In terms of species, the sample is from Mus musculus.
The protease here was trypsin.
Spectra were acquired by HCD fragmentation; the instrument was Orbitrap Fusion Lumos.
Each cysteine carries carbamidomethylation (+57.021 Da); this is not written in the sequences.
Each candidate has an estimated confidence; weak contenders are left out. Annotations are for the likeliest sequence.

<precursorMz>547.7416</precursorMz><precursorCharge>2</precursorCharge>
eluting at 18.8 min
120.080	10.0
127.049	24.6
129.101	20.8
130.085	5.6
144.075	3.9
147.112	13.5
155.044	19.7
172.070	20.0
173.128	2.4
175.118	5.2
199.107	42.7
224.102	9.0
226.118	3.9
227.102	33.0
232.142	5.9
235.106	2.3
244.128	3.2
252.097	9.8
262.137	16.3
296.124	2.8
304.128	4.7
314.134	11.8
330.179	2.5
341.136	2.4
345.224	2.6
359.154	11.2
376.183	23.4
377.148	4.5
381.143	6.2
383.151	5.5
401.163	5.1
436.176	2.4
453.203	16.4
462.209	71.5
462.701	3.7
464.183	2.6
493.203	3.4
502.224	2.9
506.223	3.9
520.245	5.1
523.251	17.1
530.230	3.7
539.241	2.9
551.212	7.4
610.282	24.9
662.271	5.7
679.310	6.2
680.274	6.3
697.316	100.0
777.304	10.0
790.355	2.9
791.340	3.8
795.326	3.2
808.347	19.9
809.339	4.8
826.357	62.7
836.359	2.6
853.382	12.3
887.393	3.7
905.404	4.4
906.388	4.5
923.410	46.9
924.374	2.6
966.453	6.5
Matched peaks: 120.080 [imm(F)], 129.101 [y1-H2O], 130.085 [y1-NH3], 144.075 [a2], 147.112 [y1], 155.044 [b2-NH3], 172.070 [b2], 199.107 [int. PE-CO], 227.102 [int. PE], 235.106 [int. SF], 244.128 [y2-H2O], 252.097 [b3-NH3], 262.137 [y2], 296.124 [int. PES-H2O], 314.134 [int. PES], 359.154 [y3-NH3], 376.183 [y3], 377.148 [int. FND], 381.143 [b4-NH3], 453.203 [y8-H2O++], 462.209 [y8++], 506.223 [y4-NH3], 523.251 [y4], 610.282 [y5], 679.310 [y6-H2O], 697.316 [y6], 808.347 [y7-H2O], 826.357 [y7], 905.404 [y8-H2O], 906.388 [y8-NH3], 923.410 [y8]
Peptide candidates:
#1 GNPESSFNDK, probability 99%
PTMs: none | Mass error: +0.9 ppm | Neutral mass: 1093.469 Da